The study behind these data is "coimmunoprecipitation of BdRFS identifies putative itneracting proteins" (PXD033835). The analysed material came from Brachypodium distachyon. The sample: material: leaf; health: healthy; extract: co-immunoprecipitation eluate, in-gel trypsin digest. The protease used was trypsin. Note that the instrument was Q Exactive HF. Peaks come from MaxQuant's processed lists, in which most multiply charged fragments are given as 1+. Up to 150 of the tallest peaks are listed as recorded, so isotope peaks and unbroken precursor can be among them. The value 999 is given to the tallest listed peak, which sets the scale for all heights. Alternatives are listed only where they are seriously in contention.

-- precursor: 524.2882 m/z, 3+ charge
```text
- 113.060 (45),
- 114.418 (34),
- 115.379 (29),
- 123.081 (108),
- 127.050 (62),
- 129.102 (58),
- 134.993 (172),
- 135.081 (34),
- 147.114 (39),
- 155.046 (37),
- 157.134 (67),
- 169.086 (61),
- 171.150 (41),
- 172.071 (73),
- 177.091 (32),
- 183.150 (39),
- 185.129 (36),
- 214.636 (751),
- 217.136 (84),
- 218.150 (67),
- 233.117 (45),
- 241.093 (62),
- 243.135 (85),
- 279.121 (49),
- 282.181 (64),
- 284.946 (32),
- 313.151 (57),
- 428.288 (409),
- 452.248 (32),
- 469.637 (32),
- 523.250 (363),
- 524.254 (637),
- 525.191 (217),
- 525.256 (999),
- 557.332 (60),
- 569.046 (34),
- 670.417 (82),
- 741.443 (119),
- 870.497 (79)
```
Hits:
- GNSVVMIEALEPIAK	99%
Modifications: none
Theoretical neutral mass: 1569.8436 Da
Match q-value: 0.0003
Neutral mass: 1569.843 Da
Stretches of unproven order: G1-N2, S3-I7, P12-I13
Matched peaks: 147.11 y1, 218.15 y2, 428.29 y4, 557.33 y5, 670.42 y6, 741.44 y7, 870.50 y8, 172.07 b2, 129.10 y1-H2O, 155.05 b2-NH3, 241.09 b3-H2O, 282.18 PIA internal